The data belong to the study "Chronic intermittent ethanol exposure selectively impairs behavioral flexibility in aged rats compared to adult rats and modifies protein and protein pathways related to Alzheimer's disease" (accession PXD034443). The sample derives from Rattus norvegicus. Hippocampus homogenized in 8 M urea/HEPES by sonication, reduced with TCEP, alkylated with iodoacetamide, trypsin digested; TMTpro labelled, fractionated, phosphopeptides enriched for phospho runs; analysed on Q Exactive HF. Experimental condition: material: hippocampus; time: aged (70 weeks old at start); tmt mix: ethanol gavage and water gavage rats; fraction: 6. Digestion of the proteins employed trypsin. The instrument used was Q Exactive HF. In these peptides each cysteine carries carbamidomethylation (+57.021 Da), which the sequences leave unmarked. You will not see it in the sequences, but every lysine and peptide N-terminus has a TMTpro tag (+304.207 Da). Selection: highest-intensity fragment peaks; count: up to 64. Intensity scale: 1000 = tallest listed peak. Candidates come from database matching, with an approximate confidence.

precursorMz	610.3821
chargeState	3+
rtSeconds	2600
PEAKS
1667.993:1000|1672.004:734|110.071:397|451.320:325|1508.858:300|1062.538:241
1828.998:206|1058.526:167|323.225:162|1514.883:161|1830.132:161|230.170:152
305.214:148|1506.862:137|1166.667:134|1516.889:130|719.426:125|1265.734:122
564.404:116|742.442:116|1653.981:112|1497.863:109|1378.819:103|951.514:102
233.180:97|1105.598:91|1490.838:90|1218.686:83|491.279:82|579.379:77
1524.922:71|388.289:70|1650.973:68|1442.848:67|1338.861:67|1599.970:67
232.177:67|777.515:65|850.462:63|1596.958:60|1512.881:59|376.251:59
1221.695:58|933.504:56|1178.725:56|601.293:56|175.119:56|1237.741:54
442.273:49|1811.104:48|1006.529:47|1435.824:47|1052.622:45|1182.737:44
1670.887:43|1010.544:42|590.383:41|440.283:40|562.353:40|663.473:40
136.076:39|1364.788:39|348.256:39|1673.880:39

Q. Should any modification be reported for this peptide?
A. No, there is none to report.

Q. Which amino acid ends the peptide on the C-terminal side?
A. Lysine, K.

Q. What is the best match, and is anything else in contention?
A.
1. ADKENVLK - 99%

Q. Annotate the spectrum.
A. intact tag = 305.214; a1 = 348.256; b1 = 376.251; y1 = 451.320; b2 = 491.279; y2 = 564.404; y3 = 663.473; y4 = 777.515; b4 = 1052.622; b5 = 1166.667; a6 = 1237.741; b6 = 1265.734; y6 = 1338.861; b7 = 1378.819

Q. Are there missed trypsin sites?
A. Yes: after K3 (1 in all).

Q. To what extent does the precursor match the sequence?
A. Since the calculated m/z is 610.3819, the error works out to +0.3 ppm.

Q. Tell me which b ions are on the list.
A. b1, b2, b4, b5, b6 and b7.

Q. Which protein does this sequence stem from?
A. E3 ubiquitin-protein ligase (Dtx3l, D3Z8X6), residues 114 to 121.